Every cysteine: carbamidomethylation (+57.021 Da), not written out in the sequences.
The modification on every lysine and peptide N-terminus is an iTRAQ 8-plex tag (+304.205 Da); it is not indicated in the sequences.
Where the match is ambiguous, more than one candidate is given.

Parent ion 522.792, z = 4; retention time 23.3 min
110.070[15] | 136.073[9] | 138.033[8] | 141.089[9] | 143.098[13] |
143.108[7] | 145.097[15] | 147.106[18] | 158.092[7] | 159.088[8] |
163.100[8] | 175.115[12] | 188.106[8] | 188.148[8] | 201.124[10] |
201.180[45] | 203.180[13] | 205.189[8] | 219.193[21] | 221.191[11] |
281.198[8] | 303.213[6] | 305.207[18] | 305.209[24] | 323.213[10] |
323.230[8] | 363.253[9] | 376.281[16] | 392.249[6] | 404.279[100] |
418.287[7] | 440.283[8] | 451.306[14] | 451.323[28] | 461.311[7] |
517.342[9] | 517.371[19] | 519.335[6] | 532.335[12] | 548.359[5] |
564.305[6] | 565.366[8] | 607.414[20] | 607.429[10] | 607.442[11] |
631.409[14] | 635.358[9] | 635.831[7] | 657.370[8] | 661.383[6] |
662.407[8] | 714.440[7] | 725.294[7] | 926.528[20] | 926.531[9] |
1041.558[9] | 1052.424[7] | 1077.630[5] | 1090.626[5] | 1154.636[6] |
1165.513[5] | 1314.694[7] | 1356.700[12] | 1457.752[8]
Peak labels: 607.41 y2 +KR | 926.53 y5 +GFD | 1041.56 y6 +D | 1154.64 y7 +L | 1356.70 y9 +SD | 1457.75 y10 +T | 404.28 b1 +V | 517.37 b2 +L | 631.41 b3 +N | 158.09 y1-NH3 | 714.44 b4-H2O | 376.28 a1 | 305.21 tag ion
Assignment: VLNTSDLDGFDKR
How sure: 0.99
Mods: only the fixed ones
Elemental formula: C77[13C]14H150N24[15N]2O29
Matched intensity: 32%
Cleavages seen: 8 of 12
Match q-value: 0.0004
Taxon: Arachis hypogaea
Precursor neutral mass: 2087.139 Da
Residues whose order the peaks leave open: S5-D6, G9-D11, K12-R13

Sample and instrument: The sample under study is from Arachis hypogaea. The sample: run type: fraction series; material: shell; extract: high-pH reversed-phase peptide fraction; itraq channels: mixed treatment conditions. Protease used: trypsin. What were the spectra measured on? TripleTOF 5600.